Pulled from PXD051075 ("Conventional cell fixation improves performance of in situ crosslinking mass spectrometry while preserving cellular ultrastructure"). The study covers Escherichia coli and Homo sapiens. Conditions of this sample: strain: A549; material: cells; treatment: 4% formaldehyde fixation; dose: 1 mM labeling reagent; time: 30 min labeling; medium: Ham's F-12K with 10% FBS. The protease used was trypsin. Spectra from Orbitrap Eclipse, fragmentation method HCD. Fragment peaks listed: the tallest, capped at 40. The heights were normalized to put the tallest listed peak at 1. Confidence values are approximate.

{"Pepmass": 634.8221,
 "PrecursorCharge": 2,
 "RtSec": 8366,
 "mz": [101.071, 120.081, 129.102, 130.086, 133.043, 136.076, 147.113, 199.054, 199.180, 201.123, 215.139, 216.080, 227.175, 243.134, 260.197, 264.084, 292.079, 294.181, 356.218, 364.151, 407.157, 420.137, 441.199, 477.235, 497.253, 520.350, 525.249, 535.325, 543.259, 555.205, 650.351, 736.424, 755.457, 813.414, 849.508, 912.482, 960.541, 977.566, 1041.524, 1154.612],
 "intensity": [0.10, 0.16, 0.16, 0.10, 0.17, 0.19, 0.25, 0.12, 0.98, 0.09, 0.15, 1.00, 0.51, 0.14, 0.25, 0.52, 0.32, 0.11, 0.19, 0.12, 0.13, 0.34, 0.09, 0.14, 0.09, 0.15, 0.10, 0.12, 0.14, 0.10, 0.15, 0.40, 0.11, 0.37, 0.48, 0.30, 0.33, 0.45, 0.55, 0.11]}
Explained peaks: 147.113 y1 +K | 260.197 y2 +L | 520.350 y4 +FI | 736.424 y6 +TD | 849.508 y7 +L | 977.566 y8 +Q | 292.079 b2 +C(+57.02)M | 420.137 b3 +Q | 129.102 y1-H2O | 130.086 y1-NH3 | 960.541 y8-NH3 | 133.043 a1 | 264.084 a2 | 364.151 internal TDF | 477.235 internal LTDF | 101.071 Q immonium | 120.081 F immonium
Matches:
#1 C(+57.02)MQLTDFILK 0.99
PTMs: carbamidomethylation on C1; Theoretical neutral mass: 1267.6305 Da; Share of listed intensity explained: 43%; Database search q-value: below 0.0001; From protein: Large ribosomal subunit protein eL14 (RPL14, P50914); Position in protein: 54-63; Taxon: Homo sapiens; Order not shown by the fragments: C1-M2, T5-D6, F7-I8
Likely co-fragmented peptide: LLEVYDQLFK (2+, m/z 634.35): 227.175 b2 | 294.181 y2 | 356.218 b3 | 535.325 y4 | 650.351 y5 | 813.414 y6 | 912.482 y7 | 1041.524 y8 | 1154.612 y9